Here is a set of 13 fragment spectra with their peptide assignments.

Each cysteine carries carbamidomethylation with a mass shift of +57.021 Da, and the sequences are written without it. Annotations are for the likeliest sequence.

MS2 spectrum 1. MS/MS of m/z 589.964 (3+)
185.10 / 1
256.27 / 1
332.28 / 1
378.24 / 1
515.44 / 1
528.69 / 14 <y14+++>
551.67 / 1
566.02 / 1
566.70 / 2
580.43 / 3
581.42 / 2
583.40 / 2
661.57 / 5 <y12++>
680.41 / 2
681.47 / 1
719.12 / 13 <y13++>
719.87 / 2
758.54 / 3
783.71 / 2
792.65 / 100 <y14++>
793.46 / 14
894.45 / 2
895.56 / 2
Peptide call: ALFDYEPTKDSGLPSK, probable

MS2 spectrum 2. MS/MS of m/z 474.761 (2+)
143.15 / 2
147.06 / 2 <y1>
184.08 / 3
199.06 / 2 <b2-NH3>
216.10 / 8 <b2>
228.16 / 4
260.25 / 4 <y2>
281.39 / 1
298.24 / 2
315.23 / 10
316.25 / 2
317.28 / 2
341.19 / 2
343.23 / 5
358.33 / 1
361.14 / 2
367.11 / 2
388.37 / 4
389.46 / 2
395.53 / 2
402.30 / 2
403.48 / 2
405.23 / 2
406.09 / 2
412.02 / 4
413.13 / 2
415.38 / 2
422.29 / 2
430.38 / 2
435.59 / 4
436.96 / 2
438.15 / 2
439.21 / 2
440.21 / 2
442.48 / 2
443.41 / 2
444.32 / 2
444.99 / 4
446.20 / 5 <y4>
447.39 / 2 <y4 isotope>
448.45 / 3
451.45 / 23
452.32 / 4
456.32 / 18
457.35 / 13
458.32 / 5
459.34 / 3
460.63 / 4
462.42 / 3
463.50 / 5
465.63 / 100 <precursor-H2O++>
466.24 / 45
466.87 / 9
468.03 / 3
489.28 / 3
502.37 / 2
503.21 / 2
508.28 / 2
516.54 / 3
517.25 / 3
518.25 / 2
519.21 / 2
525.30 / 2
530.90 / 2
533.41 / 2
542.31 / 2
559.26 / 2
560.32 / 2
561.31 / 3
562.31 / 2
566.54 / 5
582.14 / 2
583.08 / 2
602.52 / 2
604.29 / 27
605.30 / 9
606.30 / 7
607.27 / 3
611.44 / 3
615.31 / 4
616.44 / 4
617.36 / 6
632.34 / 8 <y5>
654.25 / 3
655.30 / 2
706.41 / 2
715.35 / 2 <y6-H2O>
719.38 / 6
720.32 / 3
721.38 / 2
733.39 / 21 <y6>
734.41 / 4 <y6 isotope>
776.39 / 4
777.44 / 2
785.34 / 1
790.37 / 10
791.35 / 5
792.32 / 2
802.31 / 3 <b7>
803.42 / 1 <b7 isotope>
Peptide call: TNTWSVIK, probable

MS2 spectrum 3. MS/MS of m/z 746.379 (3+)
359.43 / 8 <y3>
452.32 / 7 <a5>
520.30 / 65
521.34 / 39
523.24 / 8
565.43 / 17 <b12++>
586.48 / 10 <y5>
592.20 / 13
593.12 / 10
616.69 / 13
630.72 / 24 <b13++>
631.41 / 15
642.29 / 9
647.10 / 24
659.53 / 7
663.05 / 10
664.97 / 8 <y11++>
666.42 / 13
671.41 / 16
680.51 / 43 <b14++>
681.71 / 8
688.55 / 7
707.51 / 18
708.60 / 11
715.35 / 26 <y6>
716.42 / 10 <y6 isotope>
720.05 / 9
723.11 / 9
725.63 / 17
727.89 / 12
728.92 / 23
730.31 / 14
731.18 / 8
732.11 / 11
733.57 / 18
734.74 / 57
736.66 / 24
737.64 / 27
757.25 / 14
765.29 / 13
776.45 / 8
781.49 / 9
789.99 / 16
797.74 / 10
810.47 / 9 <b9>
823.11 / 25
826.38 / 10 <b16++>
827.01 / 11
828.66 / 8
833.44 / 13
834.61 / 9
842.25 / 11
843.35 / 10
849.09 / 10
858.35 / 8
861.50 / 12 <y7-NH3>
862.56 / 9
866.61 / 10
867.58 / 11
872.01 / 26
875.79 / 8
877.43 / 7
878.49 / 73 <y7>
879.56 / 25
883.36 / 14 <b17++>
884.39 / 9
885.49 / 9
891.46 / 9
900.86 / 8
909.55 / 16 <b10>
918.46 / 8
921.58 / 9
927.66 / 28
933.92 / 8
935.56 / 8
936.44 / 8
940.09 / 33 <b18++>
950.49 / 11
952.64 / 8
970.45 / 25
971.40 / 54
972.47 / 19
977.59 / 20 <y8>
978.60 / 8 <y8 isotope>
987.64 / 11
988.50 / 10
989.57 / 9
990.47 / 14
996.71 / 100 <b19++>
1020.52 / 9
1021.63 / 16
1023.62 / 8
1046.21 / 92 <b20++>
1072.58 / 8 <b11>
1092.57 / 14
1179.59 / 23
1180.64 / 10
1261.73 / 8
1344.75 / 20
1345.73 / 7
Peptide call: VGSHVTGGDVYGMVYENILVK, confident

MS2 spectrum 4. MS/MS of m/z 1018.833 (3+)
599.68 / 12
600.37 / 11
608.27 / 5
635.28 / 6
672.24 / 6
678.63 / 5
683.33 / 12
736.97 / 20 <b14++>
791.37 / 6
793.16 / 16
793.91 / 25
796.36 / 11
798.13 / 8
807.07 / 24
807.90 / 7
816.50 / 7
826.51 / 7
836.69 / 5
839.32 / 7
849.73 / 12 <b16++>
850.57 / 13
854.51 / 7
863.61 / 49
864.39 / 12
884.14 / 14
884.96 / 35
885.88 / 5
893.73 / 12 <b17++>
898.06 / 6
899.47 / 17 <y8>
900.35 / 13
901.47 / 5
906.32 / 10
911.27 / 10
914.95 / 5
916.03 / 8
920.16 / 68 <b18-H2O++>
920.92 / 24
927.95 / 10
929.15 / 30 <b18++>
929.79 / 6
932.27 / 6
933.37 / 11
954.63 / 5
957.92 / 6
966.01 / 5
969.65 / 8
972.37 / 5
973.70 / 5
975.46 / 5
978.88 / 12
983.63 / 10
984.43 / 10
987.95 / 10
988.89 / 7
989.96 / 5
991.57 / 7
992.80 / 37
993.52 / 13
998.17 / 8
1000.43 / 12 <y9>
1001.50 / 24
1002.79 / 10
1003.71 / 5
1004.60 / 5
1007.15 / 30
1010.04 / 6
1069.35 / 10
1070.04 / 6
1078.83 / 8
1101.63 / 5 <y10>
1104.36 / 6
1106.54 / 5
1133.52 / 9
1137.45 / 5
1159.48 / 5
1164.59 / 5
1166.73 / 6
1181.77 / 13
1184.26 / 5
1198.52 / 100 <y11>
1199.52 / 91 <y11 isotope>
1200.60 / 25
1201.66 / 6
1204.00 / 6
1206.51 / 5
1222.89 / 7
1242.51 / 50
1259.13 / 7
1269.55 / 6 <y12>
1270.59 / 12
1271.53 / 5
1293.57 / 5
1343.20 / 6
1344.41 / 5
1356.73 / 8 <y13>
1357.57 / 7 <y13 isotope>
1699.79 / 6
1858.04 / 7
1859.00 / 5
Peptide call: DADATLADVDRAEEIISAPTTPIQEEGAR, probable

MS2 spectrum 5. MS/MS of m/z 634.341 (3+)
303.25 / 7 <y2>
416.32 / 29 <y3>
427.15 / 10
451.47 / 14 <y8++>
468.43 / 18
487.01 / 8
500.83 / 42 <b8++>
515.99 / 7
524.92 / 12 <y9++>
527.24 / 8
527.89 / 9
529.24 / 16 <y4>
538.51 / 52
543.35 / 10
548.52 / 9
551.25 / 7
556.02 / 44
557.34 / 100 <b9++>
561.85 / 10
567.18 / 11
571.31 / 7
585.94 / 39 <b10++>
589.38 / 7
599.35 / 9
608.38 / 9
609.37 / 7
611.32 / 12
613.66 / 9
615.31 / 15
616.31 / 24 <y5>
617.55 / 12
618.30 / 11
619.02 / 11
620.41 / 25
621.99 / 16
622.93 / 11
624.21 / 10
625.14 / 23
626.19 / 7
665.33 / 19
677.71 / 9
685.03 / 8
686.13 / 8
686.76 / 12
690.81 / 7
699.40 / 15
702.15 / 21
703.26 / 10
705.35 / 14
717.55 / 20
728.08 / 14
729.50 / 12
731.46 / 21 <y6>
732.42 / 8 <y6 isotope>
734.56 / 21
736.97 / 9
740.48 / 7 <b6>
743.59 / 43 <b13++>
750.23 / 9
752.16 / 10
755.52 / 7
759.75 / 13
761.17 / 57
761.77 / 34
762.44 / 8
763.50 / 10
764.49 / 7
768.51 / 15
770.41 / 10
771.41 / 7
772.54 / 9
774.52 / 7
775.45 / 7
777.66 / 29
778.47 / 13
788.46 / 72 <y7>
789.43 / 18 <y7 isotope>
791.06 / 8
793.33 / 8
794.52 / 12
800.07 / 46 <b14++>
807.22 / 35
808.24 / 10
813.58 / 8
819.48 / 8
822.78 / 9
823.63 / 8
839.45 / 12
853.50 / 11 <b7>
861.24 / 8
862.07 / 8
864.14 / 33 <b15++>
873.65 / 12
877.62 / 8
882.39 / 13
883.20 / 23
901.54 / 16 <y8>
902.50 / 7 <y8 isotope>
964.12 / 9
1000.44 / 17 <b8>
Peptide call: EREPEVLFIGDSLIQR, confident

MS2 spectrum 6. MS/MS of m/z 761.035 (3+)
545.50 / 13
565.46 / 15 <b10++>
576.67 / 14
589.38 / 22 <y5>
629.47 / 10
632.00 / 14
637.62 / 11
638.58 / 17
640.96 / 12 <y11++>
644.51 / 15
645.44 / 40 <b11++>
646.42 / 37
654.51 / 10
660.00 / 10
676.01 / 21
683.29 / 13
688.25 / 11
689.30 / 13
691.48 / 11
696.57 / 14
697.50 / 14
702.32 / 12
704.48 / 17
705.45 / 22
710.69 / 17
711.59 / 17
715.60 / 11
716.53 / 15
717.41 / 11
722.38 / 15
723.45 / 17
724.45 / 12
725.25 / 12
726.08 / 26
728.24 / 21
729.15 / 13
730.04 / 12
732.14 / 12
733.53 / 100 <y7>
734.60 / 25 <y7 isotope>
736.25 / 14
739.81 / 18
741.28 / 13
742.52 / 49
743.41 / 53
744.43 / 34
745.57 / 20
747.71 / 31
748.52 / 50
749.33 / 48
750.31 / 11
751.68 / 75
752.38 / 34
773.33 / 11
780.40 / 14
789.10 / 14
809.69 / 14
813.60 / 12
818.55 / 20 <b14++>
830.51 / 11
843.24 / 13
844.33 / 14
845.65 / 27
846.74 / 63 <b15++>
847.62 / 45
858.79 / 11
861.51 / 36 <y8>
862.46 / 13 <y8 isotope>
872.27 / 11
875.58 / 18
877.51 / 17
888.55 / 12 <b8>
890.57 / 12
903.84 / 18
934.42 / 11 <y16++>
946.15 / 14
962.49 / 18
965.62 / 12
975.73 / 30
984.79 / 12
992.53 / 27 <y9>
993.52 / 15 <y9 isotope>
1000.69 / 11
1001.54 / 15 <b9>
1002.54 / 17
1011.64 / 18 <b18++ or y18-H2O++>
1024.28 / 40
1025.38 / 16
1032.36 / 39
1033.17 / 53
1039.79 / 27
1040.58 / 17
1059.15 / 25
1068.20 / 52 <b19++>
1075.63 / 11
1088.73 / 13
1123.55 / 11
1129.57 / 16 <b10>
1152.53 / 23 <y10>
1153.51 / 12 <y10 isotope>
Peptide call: KIATAQDCLQCMQSGSELIK, confident

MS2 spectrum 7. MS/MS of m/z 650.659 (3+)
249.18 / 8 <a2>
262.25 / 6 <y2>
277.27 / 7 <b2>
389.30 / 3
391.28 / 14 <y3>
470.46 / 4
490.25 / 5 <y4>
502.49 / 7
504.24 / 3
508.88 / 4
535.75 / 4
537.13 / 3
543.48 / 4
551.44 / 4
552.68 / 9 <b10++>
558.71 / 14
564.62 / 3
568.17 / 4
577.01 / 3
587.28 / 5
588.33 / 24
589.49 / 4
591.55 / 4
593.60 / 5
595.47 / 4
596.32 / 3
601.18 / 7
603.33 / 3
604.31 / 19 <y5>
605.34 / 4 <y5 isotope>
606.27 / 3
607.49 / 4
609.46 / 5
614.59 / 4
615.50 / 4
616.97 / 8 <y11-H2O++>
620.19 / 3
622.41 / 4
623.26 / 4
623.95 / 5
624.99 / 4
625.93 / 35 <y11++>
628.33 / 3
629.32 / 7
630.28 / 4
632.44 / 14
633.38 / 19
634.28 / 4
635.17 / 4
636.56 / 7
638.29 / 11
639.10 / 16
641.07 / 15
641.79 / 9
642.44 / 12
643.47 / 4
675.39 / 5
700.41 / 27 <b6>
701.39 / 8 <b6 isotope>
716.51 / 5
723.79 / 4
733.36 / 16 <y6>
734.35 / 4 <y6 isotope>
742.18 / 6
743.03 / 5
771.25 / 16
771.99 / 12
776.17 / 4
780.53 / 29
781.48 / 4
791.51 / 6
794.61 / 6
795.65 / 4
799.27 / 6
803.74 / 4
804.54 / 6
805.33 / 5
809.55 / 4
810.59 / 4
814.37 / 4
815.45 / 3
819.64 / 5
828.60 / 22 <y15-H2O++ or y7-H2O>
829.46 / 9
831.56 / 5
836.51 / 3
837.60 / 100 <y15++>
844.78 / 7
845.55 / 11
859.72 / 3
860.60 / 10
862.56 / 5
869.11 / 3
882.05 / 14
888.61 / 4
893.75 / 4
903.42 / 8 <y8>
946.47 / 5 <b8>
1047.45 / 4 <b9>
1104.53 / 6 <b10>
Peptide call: YIPNLVDMTGLENVESR, confident

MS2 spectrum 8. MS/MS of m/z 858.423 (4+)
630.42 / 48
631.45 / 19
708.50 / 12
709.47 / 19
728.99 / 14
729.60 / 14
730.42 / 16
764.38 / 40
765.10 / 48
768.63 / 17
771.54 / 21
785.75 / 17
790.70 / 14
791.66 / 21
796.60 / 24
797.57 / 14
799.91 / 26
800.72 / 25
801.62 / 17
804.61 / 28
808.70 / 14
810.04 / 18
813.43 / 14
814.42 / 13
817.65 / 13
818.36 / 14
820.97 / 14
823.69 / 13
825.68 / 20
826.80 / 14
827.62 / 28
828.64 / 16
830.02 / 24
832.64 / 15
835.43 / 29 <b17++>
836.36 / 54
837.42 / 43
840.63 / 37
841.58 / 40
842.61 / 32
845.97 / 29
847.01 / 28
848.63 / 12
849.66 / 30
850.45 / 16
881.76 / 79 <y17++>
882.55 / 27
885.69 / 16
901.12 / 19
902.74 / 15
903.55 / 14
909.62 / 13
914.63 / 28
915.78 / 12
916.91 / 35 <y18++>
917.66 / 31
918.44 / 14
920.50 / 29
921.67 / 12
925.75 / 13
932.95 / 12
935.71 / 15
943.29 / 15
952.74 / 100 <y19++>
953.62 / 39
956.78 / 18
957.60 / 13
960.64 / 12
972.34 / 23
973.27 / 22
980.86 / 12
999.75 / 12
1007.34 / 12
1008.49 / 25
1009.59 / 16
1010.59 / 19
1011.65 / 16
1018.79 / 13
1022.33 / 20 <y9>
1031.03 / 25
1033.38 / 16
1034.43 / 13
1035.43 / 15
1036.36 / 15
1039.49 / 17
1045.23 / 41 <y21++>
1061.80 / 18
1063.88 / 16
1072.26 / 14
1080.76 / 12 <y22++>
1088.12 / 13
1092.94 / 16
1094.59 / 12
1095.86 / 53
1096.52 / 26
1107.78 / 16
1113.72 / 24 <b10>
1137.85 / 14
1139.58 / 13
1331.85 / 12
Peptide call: EFIQPASQLVSAANAAAPTVGDQAASMNMNQAVK, probable

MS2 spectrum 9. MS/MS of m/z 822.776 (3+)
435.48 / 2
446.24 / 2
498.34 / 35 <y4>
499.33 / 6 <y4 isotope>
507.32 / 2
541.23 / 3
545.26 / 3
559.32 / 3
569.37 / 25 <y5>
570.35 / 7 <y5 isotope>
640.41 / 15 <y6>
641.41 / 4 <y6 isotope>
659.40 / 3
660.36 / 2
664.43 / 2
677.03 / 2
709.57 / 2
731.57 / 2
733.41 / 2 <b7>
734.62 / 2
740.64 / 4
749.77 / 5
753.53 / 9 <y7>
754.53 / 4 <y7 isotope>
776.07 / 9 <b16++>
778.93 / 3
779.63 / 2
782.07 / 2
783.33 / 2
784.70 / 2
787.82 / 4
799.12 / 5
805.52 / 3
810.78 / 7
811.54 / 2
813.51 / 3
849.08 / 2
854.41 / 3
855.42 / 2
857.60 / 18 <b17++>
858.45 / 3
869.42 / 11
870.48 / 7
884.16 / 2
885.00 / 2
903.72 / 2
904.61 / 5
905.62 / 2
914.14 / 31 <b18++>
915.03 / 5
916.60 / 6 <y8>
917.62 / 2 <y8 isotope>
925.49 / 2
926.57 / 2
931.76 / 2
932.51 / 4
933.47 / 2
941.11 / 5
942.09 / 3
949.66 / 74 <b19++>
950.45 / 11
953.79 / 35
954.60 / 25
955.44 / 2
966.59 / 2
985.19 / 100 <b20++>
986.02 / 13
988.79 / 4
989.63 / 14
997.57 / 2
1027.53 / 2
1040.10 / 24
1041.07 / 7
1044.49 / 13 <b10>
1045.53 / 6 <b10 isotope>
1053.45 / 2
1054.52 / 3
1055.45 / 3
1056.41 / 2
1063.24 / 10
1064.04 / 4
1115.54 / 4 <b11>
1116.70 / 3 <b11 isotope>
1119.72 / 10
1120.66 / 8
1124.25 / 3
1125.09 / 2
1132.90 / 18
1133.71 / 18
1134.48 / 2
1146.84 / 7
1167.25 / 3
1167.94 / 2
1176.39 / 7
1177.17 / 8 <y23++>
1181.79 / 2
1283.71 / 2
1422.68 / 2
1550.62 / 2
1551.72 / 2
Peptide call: IGVAYNDPTIASGYGAYIAAPLLR, confident

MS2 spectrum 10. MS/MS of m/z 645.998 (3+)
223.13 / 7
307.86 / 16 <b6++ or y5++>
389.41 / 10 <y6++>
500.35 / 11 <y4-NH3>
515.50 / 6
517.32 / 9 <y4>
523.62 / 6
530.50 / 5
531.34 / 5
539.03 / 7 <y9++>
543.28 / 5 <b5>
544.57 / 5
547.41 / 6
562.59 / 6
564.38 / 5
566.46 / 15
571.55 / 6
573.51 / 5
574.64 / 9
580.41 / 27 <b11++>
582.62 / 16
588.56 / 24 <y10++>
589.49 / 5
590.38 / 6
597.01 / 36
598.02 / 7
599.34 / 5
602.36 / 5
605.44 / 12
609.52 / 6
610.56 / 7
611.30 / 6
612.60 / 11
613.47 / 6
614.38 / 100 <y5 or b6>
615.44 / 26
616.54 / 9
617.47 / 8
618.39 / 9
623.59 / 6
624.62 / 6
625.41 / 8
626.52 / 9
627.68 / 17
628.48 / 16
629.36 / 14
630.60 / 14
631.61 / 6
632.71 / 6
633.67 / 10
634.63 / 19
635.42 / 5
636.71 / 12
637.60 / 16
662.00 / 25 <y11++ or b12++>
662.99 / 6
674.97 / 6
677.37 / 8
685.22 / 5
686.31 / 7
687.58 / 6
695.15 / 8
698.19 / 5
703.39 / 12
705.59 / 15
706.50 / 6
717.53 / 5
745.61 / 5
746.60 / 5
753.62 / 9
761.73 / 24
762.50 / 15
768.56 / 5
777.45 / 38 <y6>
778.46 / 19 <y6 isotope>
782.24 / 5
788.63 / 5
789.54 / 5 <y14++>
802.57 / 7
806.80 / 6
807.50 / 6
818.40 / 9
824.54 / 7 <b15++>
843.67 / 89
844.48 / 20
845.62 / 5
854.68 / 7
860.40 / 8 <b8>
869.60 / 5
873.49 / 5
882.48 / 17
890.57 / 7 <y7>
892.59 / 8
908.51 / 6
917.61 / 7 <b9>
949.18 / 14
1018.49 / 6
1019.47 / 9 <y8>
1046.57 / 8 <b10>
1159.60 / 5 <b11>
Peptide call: DKDALAFVGELYPDLNR, confident

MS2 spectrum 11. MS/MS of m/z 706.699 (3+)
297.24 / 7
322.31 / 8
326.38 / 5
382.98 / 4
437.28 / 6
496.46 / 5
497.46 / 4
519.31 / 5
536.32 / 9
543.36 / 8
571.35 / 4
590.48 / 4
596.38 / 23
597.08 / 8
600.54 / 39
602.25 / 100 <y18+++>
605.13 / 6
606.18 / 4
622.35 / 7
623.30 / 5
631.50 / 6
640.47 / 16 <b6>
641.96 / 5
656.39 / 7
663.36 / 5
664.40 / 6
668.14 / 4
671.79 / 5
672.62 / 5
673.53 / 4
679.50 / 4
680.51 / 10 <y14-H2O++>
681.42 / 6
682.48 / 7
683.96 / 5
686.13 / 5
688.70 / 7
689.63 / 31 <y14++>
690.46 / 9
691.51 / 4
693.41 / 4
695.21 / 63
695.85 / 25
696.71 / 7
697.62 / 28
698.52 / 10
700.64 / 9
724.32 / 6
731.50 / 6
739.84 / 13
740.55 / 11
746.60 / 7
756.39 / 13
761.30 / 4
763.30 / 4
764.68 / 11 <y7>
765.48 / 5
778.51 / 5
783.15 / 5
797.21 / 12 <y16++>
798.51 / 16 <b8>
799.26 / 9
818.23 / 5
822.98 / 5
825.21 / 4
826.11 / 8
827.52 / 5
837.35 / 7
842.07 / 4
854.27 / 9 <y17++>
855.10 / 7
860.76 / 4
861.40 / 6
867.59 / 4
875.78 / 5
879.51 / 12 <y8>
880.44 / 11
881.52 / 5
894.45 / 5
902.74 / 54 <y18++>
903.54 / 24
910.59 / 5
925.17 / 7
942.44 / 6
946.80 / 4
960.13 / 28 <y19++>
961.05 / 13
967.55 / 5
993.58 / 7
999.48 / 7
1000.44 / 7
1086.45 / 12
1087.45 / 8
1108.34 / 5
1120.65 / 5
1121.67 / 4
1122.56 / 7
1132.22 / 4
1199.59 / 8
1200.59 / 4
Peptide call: QADPNNTGSIGALDAASFLKK, confident

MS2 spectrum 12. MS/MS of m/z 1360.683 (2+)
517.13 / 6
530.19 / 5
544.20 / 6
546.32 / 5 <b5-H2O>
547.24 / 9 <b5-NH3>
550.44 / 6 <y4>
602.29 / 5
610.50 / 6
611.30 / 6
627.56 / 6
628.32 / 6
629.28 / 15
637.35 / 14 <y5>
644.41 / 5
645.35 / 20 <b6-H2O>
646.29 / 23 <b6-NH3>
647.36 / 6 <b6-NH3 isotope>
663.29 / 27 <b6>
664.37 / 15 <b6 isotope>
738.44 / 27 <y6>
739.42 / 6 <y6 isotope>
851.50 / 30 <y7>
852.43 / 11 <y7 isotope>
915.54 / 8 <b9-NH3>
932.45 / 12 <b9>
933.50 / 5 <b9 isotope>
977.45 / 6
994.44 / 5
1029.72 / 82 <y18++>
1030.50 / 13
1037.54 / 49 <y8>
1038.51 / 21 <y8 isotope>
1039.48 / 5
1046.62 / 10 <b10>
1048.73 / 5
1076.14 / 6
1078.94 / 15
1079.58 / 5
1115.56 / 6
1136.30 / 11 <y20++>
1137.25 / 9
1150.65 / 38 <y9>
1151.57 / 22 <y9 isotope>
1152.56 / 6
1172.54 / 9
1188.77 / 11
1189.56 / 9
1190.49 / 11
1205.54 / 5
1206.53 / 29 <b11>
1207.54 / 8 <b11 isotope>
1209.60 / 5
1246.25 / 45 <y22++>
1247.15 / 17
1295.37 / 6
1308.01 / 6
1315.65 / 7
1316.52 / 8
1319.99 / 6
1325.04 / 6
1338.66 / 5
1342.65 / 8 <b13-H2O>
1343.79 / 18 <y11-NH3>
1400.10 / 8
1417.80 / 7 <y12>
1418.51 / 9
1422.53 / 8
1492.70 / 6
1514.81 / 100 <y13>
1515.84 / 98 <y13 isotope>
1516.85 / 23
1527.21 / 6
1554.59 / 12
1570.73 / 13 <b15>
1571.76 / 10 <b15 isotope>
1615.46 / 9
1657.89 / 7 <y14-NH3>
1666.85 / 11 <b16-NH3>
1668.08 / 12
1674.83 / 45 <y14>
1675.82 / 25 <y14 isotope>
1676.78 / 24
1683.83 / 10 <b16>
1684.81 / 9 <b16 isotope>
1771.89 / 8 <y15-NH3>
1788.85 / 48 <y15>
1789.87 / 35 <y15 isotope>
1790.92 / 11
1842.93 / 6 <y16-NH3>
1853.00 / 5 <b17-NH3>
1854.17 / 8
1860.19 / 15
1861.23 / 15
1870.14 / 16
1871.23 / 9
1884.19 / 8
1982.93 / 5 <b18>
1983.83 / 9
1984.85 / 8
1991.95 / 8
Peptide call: TQGYNVPTANCPGPILWLTSLFDR, confident

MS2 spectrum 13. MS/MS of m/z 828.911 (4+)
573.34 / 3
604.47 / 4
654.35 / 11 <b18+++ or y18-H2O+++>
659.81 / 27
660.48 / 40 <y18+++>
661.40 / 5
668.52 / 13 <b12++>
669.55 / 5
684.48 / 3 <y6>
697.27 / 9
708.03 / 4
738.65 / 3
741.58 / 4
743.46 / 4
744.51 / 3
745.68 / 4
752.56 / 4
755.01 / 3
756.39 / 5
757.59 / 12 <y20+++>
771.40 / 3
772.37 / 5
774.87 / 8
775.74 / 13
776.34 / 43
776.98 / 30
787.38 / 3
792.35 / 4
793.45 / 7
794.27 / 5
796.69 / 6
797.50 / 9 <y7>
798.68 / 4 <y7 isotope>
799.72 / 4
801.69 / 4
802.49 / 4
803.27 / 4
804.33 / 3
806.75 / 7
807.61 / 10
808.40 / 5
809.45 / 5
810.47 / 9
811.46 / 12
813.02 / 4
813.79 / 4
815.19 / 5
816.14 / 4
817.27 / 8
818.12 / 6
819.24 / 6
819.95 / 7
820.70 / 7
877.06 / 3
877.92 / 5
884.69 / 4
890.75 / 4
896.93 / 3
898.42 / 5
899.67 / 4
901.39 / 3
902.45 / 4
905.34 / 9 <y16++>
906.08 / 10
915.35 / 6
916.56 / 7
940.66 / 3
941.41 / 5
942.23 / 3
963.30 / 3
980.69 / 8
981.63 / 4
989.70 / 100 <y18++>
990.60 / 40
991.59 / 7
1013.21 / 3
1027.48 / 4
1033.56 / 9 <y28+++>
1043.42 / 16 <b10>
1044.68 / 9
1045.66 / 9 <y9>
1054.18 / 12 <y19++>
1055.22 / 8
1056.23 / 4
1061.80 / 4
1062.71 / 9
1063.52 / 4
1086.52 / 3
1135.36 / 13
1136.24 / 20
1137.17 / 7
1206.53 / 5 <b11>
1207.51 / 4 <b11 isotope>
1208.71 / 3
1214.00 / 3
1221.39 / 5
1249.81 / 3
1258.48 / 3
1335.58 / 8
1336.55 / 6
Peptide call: KSPPAYQDGVYEPAGQDRPNPFTISEIAHK, confident

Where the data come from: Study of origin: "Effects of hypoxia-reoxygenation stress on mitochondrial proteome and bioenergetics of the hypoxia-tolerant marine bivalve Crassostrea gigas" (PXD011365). Sample source (organism): Magallana gigas. Protease used: trypsin. Expect fragment mass errors of up to 0.5 m/z.